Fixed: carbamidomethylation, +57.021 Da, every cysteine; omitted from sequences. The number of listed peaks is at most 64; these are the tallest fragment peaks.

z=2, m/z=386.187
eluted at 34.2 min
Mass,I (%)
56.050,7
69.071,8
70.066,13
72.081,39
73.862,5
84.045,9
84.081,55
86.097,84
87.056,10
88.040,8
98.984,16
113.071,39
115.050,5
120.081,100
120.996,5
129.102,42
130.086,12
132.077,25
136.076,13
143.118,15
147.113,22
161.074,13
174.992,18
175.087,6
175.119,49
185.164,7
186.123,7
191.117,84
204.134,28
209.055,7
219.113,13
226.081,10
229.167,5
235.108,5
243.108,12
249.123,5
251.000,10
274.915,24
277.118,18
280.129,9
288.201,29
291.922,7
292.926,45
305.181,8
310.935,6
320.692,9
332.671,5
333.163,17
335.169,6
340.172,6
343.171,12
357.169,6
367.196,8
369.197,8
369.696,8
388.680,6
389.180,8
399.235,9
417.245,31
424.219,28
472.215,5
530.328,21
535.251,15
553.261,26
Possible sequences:
#1 AFEGYGK (confidence 99%)
PTMs: none | Bond coverage: 5 of 6 | Species: Bacillus atrophaeus | Measured neutral mass: 770.359 Da | Order not shown by the fragments: A1-F2
Peak annotations:
y1 147.113
y2 204.134
y3 367.196
y4 424.219
y5 553.261
b2 219.113
y1-H2O 129.102
y1-NH3 130.086
y2-H2O 186.123
y5-H2O 535.251
a2 191.117
imm(E-H2O) 84.045
imm(K-NH3) 84.081
imm(F) 120.081
imm(Y) 136.076

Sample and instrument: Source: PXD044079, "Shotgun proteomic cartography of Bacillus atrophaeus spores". The sample is from Bacillus atrophaeus ATCC 9372. Conditions of this sample: strain: ATCC 9372; material: spores; extract: SDS-PAGE single band, trypsin digest. The digestion used trypsin. The peptides were measured on Q Exactive HF.